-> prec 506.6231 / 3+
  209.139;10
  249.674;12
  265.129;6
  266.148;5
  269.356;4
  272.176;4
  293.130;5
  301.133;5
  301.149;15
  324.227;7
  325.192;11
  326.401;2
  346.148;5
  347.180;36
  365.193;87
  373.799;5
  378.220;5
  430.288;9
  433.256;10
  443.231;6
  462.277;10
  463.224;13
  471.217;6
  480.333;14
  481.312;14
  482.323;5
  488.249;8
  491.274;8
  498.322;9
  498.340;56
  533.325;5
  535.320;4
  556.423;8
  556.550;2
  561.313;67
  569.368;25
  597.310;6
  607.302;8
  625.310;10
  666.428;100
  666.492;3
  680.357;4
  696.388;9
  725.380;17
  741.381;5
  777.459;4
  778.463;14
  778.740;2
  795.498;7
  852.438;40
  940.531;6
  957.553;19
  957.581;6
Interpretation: HVQPVYQPAPIIR, probability 0.90
Modified residues: none; Chemical formula: C71H112N20O17; Mass error: -2.6 ppm; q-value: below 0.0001; From protein: ABC transporter, periplasmic substrate-binding protein, hypothetical (BruAb1_0220, Q57FF5); Neutral mass: 1516.847 Da
Assignments: a2 (209.139) | y4++ (249.674) | internal PAP (266.148) | internal PII (324.227) | b3-H2O (347.180) | b3 (365.193) | y4-NH3 (481.312) | internal QPVY (488.249) | y4 (498.340) | b5 (561.313) | y6 (666.428) | y7-NH3 (777.459) | b7 (852.438) | y8-NH3 (940.531) | y8 (957.553)

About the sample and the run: The biological material was derived from Brucella abortus. Sample details: material: cell lysate; extract: Strep-tag affinity pull-down of MpcA (MagStrep XT beads). Cleaved with trypsin. Data acquired on timsTOF Pro.